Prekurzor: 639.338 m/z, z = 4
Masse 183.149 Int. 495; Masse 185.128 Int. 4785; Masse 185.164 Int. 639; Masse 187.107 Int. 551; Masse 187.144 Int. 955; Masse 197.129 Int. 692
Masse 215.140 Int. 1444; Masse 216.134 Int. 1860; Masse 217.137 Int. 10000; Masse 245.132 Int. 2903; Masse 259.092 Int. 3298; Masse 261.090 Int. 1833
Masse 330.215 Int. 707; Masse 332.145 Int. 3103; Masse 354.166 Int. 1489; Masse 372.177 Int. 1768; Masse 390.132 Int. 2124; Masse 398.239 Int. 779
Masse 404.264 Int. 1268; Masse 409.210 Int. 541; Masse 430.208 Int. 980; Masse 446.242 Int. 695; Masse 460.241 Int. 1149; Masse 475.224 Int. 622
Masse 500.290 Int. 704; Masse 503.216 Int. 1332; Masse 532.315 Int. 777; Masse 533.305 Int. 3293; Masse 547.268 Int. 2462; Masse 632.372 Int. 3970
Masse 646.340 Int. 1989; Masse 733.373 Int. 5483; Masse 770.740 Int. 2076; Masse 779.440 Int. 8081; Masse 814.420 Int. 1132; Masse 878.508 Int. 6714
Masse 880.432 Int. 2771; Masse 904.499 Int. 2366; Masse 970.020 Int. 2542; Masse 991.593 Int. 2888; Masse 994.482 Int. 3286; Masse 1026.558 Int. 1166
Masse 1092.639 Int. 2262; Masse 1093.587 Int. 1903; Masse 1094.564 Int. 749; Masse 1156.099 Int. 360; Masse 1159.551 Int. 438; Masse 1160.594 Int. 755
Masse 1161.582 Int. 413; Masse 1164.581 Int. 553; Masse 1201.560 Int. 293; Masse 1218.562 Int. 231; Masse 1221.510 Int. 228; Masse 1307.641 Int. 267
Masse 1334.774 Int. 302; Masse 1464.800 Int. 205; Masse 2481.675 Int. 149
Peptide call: LMEEIMSEKENKTIVFVETKR [99%]
Intensity explained: 62% | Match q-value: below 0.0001 | Species: Mus musculus | Neutral mass: 2553.323 Da | Residues the ladder does not order: S7-E10, N11-K12, T19-R21
Fragment matches:
* 187.144 = TI-CO internal
* 197.129 = TI-H2O internal
* 215.140 = TI internal
* 217.137 = a2
* 245.132 = b2
* 259.092 = EE internal
* 261.090 = ME internal
* 354.166 = EEI-H2O internal
* 372.177 = EEI internal
* 390.132 = MEE internal
* 404.264 = y3
* 475.224 = a4
* 503.216 = b4
* 533.305 = y4
* 632.372 = y5
* 770.740 = y19 3+
* 779.440 = y6
* 814.420 = y20 3+
* 878.508 = y7
* 904.499 = y15 2+
* 970.020 = y16 2+
* 991.593 = y8
* 1026.558 = y17 2+
* 1092.639 = y9
* 1334.774 = y11

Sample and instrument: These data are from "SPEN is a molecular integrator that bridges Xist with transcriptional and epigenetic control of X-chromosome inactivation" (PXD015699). The material is from Mus musculus. Sample details: material: nuclear extract; extract: GFP-trap immunoprecipitate. Protein cleavage by trypsin. Acquisition: HCD on Q Exactive HF-X.